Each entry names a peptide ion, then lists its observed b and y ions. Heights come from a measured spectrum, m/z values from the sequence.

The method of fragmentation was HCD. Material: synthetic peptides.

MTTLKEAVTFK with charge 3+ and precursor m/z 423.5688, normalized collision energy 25
MZ=147.113 | y=120 | ion=y1+
MZ=233.095 | y=90 | ion=b2+
MZ=247.652 | y=10 | ion=y4++
MZ=294.181 | y=70 | ion=y2+
MZ=334.143 | y=10 | ion=b3+
MZ=395.229 | y=140 | ion=y3+
MZ=411.740 | y=100 | ion=y7++
MZ=468.282 | y=110 | ion=y8++
MZ=494.297 | y=50 | ion=y4+
MZ=518.805 | y=529 | ion=y9++
MZ=565.334 | y=80 | ion=y5+
MZ=569.329 | y=999 | ion=y10++
MZ=575.322 | y=20 | ion=b5+
MZ=694.377 | y=160 | ion=y6+
MZ=775.402 | y=20 | ion=b7+
MZ=822.472 | y=130 | ion=y7+
MZ=935.556 | y=40 | ion=y8+

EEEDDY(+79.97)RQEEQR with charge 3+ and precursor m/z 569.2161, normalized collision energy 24
MZ=175.119 | y=40 | ion=y1+
MZ=259.092 | y=70 | ion=b2+
MZ=303.178 | y=80 | ion=y2+
MZ=423.215 | y=80 | ion=y6++
MZ=432.220 | y=130 | ion=y3+
MZ=544.730 | y=370 | ion=y7++
MZ=561.263 | y=70 | ion=y4+
MZ=602.243 | y=430 | ion=y8++
MZ=659.757 | y=999 | ion=y9++
MZ=689.321 | y=20 | ion=y5+
MZ=724.278 | y=599 | ion=y10++
MZ=788.799 | y=40 | ion=y11++

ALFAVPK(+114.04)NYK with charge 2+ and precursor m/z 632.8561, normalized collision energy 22
MZ=185.128 | y=80 | ion=b2+
MZ=332.197 | y=140 | ion=b3+
MZ=382.208 | y=30 | ion=y5++
MZ=403.234 | y=320 | ion=b4+
MZ=424.219 | y=10 | ion=y3+
MZ=431.743 | y=40 | ion=y6++
MZ=467.261 | y=10 | ion=y7++
MZ=502.302 | y=300 | ion=b5+
MZ=540.795 | y=370 | ion=y8++
MZ=597.338 | y=30 | ion=y9++
MZ=666.357 | y=10 | ion=y4+
MZ=763.410 | y=999 | ion=y5+
MZ=862.478 | y=190 | ion=y6+
MZ=933.515 | y=180 | ion=y7+
MZ=1080.584 | y=120 | ion=y8+

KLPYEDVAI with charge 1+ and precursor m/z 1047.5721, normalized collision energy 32
MZ=242.186 | y=78 | ion=b2+
MZ=502.302 | y=100 | ion=b4+
MZ=631.345 | y=178 | ion=b5+
MZ=746.372 | y=488 | ion=b6+
MZ=806.393 | y=999 | ion=y7+
MZ=845.440 | y=511 | ion=b7+
MZ=916.477 | y=366 | ion=b8+
MZ=919.477 | y=144 | ion=y8+

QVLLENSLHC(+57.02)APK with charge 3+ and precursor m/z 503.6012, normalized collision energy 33
MZ=147.113 | y=400 | ion=y1+
MZ=228.134 | y=290 | ion=b2+
MZ=244.166 | y=889 | ion=y2+
MZ=306.650 | y=260 | ion=y5++
MZ=315.203 | y=220 | ion=y3+
MZ=341.218 | y=50 | ion=b3+
MZ=363.192 | y=120 | ion=y6++
MZ=406.708 | y=210 | ion=y7++
MZ=463.729 | y=519 | ion=y8++
MZ=475.233 | y=589 | ion=y4+
MZ=528.251 | y=869 | ion=y9++
MZ=584.793 | y=999 | ion=y10++
MZ=612.292 | y=959 | ion=y5+
MZ=633.319 | y=90 | ion=b11++
MZ=641.335 | y=539 | ion=y11++
MZ=681.845 | y=20 | ion=b12++
MZ=690.869 | y=30 | ion=y12++
MZ=697.388 | y=80 | ion=b6+
MZ=725.376 | y=250 | ion=y6+
MZ=812.408 | y=270 | ion=y7+
MZ=926.451 | y=440 | ion=y8+
MZ=1055.494 | y=280 | ion=y9+
MZ=1168.578 | y=50 | ion=y10+

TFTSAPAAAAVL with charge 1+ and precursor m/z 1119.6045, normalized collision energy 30
MZ=249.123 | y=537 | ion=b2+
MZ=350.171 | y=269 | ion=b3+
MZ=508.240 | y=440 | ion=b5+
MZ=605.293 | y=215 | ion=b6+
MZ=612.372 | y=999 | ion=y7+
MZ=676.330 | y=204 | ion=b7+
MZ=747.367 | y=311 | ion=b8+
MZ=818.404 | y=376 | ion=b9+
MZ=889.441 | y=344 | ion=b10+

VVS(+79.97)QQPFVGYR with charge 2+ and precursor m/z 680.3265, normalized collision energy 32
MZ=175.119 | y=70 | ion=y1+
MZ=199.144 | y=60 | ion=b2+
MZ=366.142 | y=20 | ion=b3+
MZ=369.700 | y=40 | ion=y6++
MZ=395.204 | y=180 | ion=y3+
MZ=494.272 | y=70 | ion=y4+
MZ=641.341 | y=50 | ion=y5+
MZ=738.393 | y=999 | ion=y6+
MZ=866.452 | y=180 | ion=y7+
MZ=994.510 | y=50 | ion=y8+
MZ=1161.509 | y=40 | ion=y9+

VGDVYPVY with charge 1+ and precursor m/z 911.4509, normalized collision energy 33
MZ=182.081 | y=30 | ion=y1+
MZ=272.124 | y=669 | ion=b3+
MZ=281.150 | y=180 | ion=y2+
MZ=371.193 | y=200 | ion=b4+
MZ=378.202 | y=999 | ion=y3+
MZ=534.256 | y=110 | ion=b5+
MZ=541.266 | y=250 | ion=y4+
MZ=631.309 | y=80 | ion=b6+
MZ=730.377 | y=20 | ion=b7+

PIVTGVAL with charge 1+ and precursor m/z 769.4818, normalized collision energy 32
MZ=132.102 | y=10 | ion=y1+
MZ=203.139 | y=110 | ion=y2+
MZ=211.144 | y=999 | ion=b2+
MZ=302.207 | y=30 | ion=y3+
MZ=310.213 | y=809 | ion=b3+
MZ=411.260 | y=280 | ion=b4+
MZ=460.277 | y=130 | ion=y5+
MZ=468.282 | y=879 | ion=b5+
MZ=559.345 | y=70 | ion=y6+
MZ=567.350 | y=500 | ion=b6+
MZ=638.387 | y=220 | ion=b7+